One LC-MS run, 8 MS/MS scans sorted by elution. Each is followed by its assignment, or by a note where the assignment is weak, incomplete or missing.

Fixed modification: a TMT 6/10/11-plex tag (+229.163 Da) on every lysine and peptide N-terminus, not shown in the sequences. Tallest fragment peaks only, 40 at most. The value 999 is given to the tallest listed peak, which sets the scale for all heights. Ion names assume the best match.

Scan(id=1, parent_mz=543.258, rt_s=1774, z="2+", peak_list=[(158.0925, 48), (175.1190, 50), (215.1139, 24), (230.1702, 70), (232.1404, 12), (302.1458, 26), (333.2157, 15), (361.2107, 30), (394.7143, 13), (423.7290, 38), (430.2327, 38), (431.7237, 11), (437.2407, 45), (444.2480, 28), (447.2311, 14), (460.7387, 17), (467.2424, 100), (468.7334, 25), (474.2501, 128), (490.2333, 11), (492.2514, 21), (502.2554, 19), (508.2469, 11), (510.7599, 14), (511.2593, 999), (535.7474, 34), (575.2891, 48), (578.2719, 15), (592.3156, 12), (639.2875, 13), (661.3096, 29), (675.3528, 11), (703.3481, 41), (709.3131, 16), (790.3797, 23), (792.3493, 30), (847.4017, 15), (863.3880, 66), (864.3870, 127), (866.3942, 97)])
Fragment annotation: 175.1190 = y_1 +R, 232.1404 = y_2 +G, 447.2311 = y_4 +QS, 578.2719 = y_5 +M, 361.2107 = b_1 +M, 508.2469 = b_2 +M[+15.9949], 639.2875 = b_3 +M, 158.0925 = y_1-NH3, 215.1139 = y_2-NH3, 302.1458 = y_3-NH3, 661.3096 = y_6-CH4SO, 444.2480 = b_2-CH4SO, 490.2333 = b_2-H2O, 575.2891 = b_3-CH4SO, 703.3481 = b_4-CH4SO, 790.3797 = b_5-CH4SO, 847.4017 = b_6-CH4SO, 333.2157 = a_1, 511.2593 = precursor-CH4SO²⁺, 230.1702 = tag ion
Putative peptide: MM[+15.9949]MQSGR
Confidence in the match: tentative, 50%
Alternatives: M[+15.9949]MMQSGR - tentative, 40%
These differ only in where the modification sits.
From protein: ADP,ATP carrier protein (sesB, Q26365)
Taxon: Drosophila melanogaster
Measured neutral mass: 1084.501 Da

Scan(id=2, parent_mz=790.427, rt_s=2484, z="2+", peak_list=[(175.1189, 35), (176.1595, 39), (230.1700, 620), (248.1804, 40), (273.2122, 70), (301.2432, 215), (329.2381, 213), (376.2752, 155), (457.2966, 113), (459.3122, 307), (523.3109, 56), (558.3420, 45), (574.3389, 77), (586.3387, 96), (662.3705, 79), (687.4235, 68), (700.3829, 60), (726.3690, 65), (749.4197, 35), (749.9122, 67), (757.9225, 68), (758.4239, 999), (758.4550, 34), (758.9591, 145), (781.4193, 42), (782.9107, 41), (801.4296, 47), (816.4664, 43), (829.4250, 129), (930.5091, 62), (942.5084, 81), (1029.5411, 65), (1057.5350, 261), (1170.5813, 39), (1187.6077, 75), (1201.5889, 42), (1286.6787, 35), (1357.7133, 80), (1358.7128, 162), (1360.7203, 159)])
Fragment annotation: 376.2752 = y_1 +K, 523.3109 = y_2 +M[+15.9949], 329.2381 = b_1 +V, 457.2966 = b_2 +Q, 586.3387 = b_3 +E, 700.3829 = b_4 +N, 829.4250 = b_5 +E, 942.5084 = b_6 +L, 1057.5350 = b_7 +D, 459.3122 = y_2-CH4SO, 574.3389 = y_3-CH4SO, 687.4235 = y_4-CH4SO, 816.4664 = y_5-CH4SO, 930.5091 = y_6-CH4SO, 1187.6077 = y_8-CH4SO, 301.2432 = a_1, 558.3420 = a_3, 801.4296 = a_5, 1029.5411 = a_7, 758.4239 = precursor-CH4SO²⁺, 781.4193 = precursor-H2O²⁺, 230.1700 = tag ion
Putative peptide: VQENELDM[+15.9949]K
Confidence in the match: fairly confident, 90%
PTMs: oxidation on M8
Measured neutral mass: 1578.839 Da
Stretches of unproven order: none

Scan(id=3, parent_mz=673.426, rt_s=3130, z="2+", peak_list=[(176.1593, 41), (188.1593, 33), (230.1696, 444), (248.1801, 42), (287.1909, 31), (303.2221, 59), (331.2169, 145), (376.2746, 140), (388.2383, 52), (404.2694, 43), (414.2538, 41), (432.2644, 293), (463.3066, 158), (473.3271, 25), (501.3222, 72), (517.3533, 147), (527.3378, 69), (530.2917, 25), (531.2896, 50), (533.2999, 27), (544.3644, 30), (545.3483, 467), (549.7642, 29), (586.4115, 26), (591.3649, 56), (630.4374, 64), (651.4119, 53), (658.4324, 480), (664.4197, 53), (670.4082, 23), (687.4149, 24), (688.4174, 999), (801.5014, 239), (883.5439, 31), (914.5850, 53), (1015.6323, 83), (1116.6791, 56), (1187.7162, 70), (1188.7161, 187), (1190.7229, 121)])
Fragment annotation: 376.2746 = y_1 +K, 463.3066 = y_2 +S, 591.3649 = y_3 +Q, 688.4174 = y_4 +P, 801.5014 = y_5 +L, 914.5850 = y_6 +I, 1015.6323 = y_7 +T, 331.2169 = b_1 +T, 432.2644 = b_2 +T, 545.3483 = b_3 +I, 658.4324 = b_4 +L, 883.5439 = b_6 +PQ, 670.4082 = y_4-H2O, 414.2538 = b_2-H2O, 527.3378 = b_3-H2O, 303.2221 = a_1, 404.2694 = a_2, 517.3533 = a_3, 630.4374 = a_4, 664.4197 = precursor-H2O²⁺, 230.1696 = tag ion
Putative peptide: TTILPQSK
Confidence in the match: confident, 99%
PTMs: only the fixed ones
From protein: Mediator of RNA polymerase II transcription subunit 22 (MED22, Q9V439)
Taxon: Drosophila melanogaster
Measured neutral mass: 1344.837 Da
Stretches of unproven order: none

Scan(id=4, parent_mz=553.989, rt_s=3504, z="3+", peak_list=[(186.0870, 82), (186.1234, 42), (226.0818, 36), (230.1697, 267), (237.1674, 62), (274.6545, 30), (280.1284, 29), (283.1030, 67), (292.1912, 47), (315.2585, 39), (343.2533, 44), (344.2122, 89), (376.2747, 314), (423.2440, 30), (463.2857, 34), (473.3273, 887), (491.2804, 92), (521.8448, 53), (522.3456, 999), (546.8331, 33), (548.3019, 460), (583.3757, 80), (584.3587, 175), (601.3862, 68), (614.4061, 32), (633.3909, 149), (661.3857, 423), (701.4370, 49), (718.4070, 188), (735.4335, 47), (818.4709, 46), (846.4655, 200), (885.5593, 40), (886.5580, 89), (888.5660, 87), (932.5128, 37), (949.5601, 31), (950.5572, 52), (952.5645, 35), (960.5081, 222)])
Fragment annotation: 376.2747 = y_1 +K, 473.3273 = y_2 +P, 237.1674 = y_2²⁺, 601.3862 = y_3 +Q, 344.2122 = b_1 +N, 491.2804 = b_2 +F, 548.3019 = b_3 +G, 661.3857 = b_4 +I, 718.4070 = b_5 +G, 846.4655 = b_6 +Q, 960.5081 = b_7 +N, 583.3757 = y_3-H2O, 584.3587 = y_3-NH3, 463.2857 = a_2, 633.3909 = a_4, 818.4709 = a_6, 932.5128 = a_7, 186.0870 = internal-GQ, 230.1697 = tag ion
Putative peptide: NFGIGQNVQPK
Confidence in the match: confident, 99%
PTMs: only the fixed ones
From protein: Large ribosomal subunit protein eL8 (RpL7A, P46223)
Taxon: Drosophila melanogaster
Measured neutral mass: 1658.945 Da
Stretches of unproven order: none

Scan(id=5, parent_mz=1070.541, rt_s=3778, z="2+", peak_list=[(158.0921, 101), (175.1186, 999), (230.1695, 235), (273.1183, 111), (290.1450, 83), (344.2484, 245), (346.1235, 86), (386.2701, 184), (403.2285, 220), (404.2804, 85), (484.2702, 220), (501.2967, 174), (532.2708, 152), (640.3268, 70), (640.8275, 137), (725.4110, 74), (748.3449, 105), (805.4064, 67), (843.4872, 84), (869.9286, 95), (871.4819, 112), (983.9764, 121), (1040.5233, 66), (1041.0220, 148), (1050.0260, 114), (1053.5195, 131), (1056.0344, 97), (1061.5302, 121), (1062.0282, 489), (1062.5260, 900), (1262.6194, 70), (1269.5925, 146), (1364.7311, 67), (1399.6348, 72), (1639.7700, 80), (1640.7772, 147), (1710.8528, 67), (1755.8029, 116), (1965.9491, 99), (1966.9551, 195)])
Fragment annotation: 175.1186 = y_1 +R, 290.1450 = y_2 +D, 403.2285 = y_3 +L, 532.2708 = y_4 +E, 748.3449 = y_6 +SE, 1269.5925 = y_11, 1639.7700 = y_14 +LQE, 386.2701 = b_1 +R, 501.2967 = b_2 +D, 871.4819 = b_5 +LQE, 640.3268 = b_9²⁺, 1965.9491 = b_15, 158.0921 = y_1-NH3, 273.1183 = y_2-NH3, 484.2702 = b_2-NH3, 725.4110 = b_4-NH3, 1262.6194 = b_9-NH3, 843.4872 = a_5, 1061.5302 = precursor-H2O²⁺, 1062.0282 = precursor-NH3²⁺, 346.1235 = internal-SEE, 230.1695 = tag ion, 1062.5260 = precursor-NH3²⁺ iso1, 1640.7772 = y_14 iso1, 1966.9551 = b_15 iso1
Putative peptide: RDLQESSFSISEELDR
Confidence in the match: confident, 99%
PTMs: only the fixed ones
From protein: dihydropyrimidinase (CRMP, Q8IPQ2)
Taxon: Drosophila melanogaster
Measured neutral mass: 2139.067 Da
Stretches of unproven order: L3-E5, S6-S9, S11-E12

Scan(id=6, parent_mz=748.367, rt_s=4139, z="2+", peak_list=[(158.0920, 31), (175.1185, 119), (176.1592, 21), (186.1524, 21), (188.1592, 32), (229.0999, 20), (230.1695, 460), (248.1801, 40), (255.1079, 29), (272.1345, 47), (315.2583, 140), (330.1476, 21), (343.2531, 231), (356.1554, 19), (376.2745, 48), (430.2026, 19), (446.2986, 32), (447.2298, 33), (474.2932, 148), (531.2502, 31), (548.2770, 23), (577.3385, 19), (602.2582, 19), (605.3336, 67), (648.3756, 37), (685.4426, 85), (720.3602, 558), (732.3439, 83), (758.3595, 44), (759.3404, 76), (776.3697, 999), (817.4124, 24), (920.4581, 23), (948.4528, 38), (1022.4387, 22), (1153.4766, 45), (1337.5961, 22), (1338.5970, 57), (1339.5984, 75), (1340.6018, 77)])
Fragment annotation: 175.1185 = y_1 +R, 447.2298 = y_4 +GTN, 548.2770 = y_5 +T, 776.3697 = y_7 +PM, 1022.4387 = y_9 +MD, 1153.4766 = y_10 +M, 343.2531 = b_1 +L, 474.2932 = b_2 +M, 605.3336 = b_3 +M, 720.3602 = b_4 +D, 817.4124 = b_5 +P, 948.4528 = b_6 +M, 158.0920 = y_1-NH3, 272.1345 = y_2-NH3, 430.2026 = y_4-NH3, 531.2502 = y_5-NH3, 758.3595 = y_7-H2O, 759.3404 = y_7-NH3, 315.2583 = a_1, 446.2986 = a_2, 577.3385 = a_3, 920.4581 = a_6, 229.0999 = internal-PM, 330.1476 = internal-PMT, 602.2582 = internal-PMTGTN, 230.1695 = tag ion
Putative peptide: LMMDPMTGTNR
Confidence in the match: confident, 99%
PTMs: only the fixed ones
Measured neutral mass: 1494.719 Da
Stretches of unproven order: G8-N10

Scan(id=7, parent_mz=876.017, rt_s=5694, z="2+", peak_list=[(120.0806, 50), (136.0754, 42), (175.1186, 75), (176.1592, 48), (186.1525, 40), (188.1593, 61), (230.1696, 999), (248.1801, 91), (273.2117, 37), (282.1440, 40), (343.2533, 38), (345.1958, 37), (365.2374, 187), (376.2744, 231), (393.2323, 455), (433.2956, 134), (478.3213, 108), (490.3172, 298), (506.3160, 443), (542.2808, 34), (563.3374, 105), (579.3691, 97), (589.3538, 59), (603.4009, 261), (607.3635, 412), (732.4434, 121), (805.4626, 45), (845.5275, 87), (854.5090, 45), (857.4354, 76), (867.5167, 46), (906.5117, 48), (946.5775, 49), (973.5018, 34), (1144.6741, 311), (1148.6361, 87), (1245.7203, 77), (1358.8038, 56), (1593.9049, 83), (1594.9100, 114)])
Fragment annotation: 376.2744 = y_1 +K, 433.2956 = y_2 +G, 490.3172 = y_3 +G, 603.4009 = y_4 +L, 732.4434 = y_5 +E, 845.5275 = y_6 +L, 946.5775 = y_7 +T, 1144.6741 = y_9 +PT, 1245.7203 = y_10 +T, 1358.8038 = y_11 +L, 393.2323 = b_1 +Y, 506.3160 = b_2 +L, 607.3635 = b_3 +T, 805.4626 = b_5 +PT, 906.5117 = b_6 +T, 1148.6361 = b_8 +LE, 589.3538 = b_3-H2O, 365.2374 = a_1, 478.3213 = a_2, 579.3691 = a_3, 542.2808 = internal-PTTLE, 136.0754 = imm Y, 230.1696 = tag ion
Putative peptide: YLTPTTLELGGK
Confidence in the match: confident, 99%
PTMs: only the fixed ones
Measured neutral mass: 1750.019 Da
Stretches of unproven order: P4-T5

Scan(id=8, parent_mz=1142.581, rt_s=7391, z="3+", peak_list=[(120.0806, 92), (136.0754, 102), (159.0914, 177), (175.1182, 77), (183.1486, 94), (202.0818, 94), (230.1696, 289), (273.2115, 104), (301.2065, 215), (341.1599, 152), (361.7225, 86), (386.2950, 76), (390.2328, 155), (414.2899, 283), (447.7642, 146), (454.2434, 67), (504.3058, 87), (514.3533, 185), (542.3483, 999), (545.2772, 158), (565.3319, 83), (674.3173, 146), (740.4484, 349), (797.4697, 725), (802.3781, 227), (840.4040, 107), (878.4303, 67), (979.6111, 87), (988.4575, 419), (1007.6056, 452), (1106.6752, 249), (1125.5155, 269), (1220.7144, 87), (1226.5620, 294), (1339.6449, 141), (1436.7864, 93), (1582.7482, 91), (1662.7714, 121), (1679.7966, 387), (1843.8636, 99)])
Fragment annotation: 175.1182 = y_1 +R, 545.2772 = y_4 +QNQ, 674.3173 = y_5 +E, 802.3781 = y_6 +Q, 988.4575 = y_7 +W, 1125.5155 = y_8 +H, 1226.5620 = y_9 +T, 1339.6449 = y_10 +L, 1582.7482 = y_12 +GW, 1679.7966 = y_13 +P, 840.4040 = y_13²⁺, 301.2065 = b_1 +A, 414.2899 = b_2 +L, 542.3483 = b_3 +Q, 740.4484 = b_5 +PT, 797.4697 = b_6 +G, 1007.6056 = b_8 +PL, 1106.6752 = b_9 +V, 1220.7144 = b_10 +N, 1436.7864 = b_12 +SE, 1662.7714 = y_13-NH3, 273.2115 = a_1, 386.2950 = a_2, 514.3533 = a_3, 979.6111 = a_8, 202.0818 = internal-NS, 341.1599 = internal-PGW, 454.2434 = internal-PGWL, 565.3319 = internal-PTGPLV, 120.0806 = imm F, 136.0754 = imm Y, 159.0914 = imm W, 230.1696 = tag ion
Putative peptide: ALQPTGPLVNSEFYPGWLTHWQEQNQR
Confidence in the match: confident, 99%
PTMs: only the fixed ones
From protein: Beta galactosidase, isoform A (Gal, Q9VMJ5)
Taxon: Drosophila melanogaster
Measured neutral mass: 3424.721 Da
Stretches of unproven order: P4-T5, P7-L8, S11-E12, F13-Y14, G16-W17, Q24-Q26

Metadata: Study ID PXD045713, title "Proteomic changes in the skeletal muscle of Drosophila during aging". In terms of species, the sample is from Drosophila melanogaster. Sample details: run type: fraction series; strain: w1118; material: thorax (skeletal muscle), male; mixed conditions: age 1 week and 8 weeks; fraction: 3. Proteolytic enzyme: trypsin. How were the spectra acquired? On Orbitrap Fusion, using HCD.